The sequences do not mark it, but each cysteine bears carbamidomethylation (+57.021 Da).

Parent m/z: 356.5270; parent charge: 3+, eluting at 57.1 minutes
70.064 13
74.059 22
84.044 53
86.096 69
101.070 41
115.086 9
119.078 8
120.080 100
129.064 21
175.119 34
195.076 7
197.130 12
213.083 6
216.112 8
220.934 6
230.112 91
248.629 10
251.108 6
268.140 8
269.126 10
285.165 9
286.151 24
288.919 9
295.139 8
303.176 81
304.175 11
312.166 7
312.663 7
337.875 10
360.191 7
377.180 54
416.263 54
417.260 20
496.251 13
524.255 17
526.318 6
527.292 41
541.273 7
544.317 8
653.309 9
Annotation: y1 +R = 175.119 | y2 +Q = 303.176 | y3 +L = 416.263 | y4 +Q = 544.317 | b2 +TQ = 230.112 | b3 +F = 377.180 | y2-H2O = 285.165 | y2-NH3 = 286.151 | y4-NH3 = 527.292 | b2-NH3 = 213.083 | a1 = 74.059 | imm. Q-NH3 = 84.044 | imm. L/I = 86.096 | imm. Q = 101.070 | imm. F = 120.080
What it could be: {"TQFFQLQR": 0.99}
Elemental formula: C49H74N14O13 | Calculated monoisotopic mass: 1066.5560 Da | Error: +3.0 ppm | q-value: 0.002 | Protein match: PHA granule-associated protein PhaP (phaP, I3R9Z2) | Residues: 9-16 | Organism: Haloferax mediterranei | Measured neutral mass: 1066.559 Da | Specificity: one end was not made by the enzyme | Residues whose order the peaks leave open: T1-Q2

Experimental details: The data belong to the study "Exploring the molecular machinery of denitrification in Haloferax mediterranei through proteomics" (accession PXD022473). The sample was taken from Haloferax mediterranei ATCC 33500. Conditions of this sample: strain: R-4 (ATCC 33500); material: membrane fraction (detergent micelles); genotype: wild type; treatment: anaerobic with 50 mM nitrate (denitrifying); time: 6 days anaerobic incubation; medium: 20% salt water with 0.5% yeast extract; extract: Triton X-100 solubilised membrane proteins; method: reversed-phase peptide LC, positive ESI QTOF, Auto MS/MS. Proteins were subjected to digestion with trypsin. These are CID spectra.